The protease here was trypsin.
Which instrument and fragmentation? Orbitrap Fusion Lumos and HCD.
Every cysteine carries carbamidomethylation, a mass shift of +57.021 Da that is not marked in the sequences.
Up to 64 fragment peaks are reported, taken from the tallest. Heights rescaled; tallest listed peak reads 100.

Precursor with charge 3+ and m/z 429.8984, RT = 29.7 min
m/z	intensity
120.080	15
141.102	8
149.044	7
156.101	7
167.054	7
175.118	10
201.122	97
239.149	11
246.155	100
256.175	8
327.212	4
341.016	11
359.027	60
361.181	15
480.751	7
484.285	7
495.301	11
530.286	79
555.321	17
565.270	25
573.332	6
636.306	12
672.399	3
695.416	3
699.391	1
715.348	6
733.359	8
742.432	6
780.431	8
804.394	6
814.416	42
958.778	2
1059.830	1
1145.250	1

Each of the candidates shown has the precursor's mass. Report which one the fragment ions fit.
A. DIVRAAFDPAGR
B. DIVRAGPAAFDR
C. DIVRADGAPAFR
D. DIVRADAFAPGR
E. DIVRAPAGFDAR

Answer: E (DIVRAPAGFDAR).

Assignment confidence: very high, 99%
Fragment assignments:
ion	m/z
y2	246.155
a2	201.122
y10 2+	530.286
y5	565.270
b5	555.321
y3	361.181
Imm-F	120.080
y6	636.306
y1	175.118
b8	780.431
int VR	256.175
y7	733.359
b4	484.285
y9 2+	480.751
y8	804.394
y7-H2O	715.348
int VRA	327.212